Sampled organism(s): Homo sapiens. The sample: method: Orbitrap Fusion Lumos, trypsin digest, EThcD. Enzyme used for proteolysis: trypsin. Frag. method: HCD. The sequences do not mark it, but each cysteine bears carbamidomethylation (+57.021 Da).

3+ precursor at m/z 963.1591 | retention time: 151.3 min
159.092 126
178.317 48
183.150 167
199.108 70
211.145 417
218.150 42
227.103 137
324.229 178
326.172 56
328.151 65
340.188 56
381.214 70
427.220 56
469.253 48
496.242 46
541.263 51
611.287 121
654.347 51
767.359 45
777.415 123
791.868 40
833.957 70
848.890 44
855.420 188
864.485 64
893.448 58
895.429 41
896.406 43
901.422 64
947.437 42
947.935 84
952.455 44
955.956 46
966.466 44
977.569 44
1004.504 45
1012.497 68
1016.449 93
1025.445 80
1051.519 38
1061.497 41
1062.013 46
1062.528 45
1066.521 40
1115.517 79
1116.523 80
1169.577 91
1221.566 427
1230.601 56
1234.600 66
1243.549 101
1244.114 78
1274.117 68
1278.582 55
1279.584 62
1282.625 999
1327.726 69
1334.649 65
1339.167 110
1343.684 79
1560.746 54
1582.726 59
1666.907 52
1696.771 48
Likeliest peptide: LPIPESQVITINPELPVEEAAEDYAK plus a sodium ion in place of a proton (+21.982 Da), site not determined (0.90)
Taxon: Homo sapiens
Assigned peaks:
183.15  a2
199.11  int PE-CO
211.15  b2
218.15  y2
227.10  int PE
324.23  b3
326.17  int PVE
340.19  int IPE
381.21  y3
427.22  int IPES
496.24  y4
541.26  int PESQV
611.29  y11 2+
654.35  int PESQVI
767.36  y7
791.87  y14 2+
848.89  y15 2+
855.42  y23 3+
864.49  b8
896.41  y8
947.44  y17-NH3 2+
947.94  y17-NH3 2+ 13C
955.96  y17 2+
977.57  b9
1012.50  y18 2+
1025.45  y9
1169.58  y21 2+
1221.57  y11
1274.12  y23-NH3 2+
1282.63  y23 2+
1334.65  y12
1339.17  y24 2+
1582.73  y14
1666.91  b15
1696.77  y15